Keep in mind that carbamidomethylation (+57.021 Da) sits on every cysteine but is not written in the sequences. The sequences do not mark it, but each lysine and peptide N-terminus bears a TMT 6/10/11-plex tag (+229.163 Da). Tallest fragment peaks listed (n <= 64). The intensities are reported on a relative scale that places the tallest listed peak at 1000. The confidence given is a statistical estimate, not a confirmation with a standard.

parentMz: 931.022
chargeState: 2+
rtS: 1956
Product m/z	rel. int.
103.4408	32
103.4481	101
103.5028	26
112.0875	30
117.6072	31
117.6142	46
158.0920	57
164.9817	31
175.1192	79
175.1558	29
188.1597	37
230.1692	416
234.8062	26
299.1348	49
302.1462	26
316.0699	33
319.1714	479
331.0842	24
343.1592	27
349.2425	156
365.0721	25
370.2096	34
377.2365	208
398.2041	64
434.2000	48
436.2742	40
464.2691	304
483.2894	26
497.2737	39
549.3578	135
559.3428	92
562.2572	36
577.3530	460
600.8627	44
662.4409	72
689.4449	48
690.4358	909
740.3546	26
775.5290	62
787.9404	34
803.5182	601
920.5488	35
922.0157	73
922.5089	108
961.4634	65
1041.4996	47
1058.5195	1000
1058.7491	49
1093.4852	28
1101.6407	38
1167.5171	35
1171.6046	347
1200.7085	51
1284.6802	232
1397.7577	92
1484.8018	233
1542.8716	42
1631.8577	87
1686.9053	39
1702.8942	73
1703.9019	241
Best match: FSLLLPSNVVQDSGR
Chance of being right: 99%
Modifications: only the fixed ones; Formula: C80[13C]4H138N21[15N]O25; Calculated monoisotopic mass: 1860.0308 Da; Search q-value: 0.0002; Precursor neutral mass: 1860.029 Da
Identified fragments:
imm. R-NH3: 112.0875
y1-NH3: 158.0920
y1: 175.1192
tag ion: 230.1692
internal-PSN: 299.1348
y3-NH3: 302.1462
y3: 319.1714
internal-VQD: 343.1592
a1: 349.2425
b1: 377.2365
internal-PSNV: 398.2041
y4: 434.2000
a2: 436.2742
b2: 464.2691
internal-PSNVV: 497.2737
a3: 549.3578
b3-H2O: 559.3428
y5: 562.2572
b3: 577.3530
a4: 662.4409
b4: 690.4358
a5: 775.5290
b5: 803.5182
precursor-H2O^2: 922.0157
precursor-NH3^2: 922.5089
y9: 961.4634
y10-NH3: 1041.4996
y10: 1058.5195
b8: 1101.6407
y11: 1171.6046
b9: 1200.7085
y12: 1284.6802
y13: 1397.7577
y14: 1484.8018
b12: 1542.8716
b14: 1686.9053

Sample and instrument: The sample was taken from Gallus gallus. Recorded for this sample: strain: specific-pathogen-free chicken; material: bursa of Fabricius; fraction: 5. Digestion was done with trypsin. MS/MS on Q Exactive Plus, fragmentation by HCD.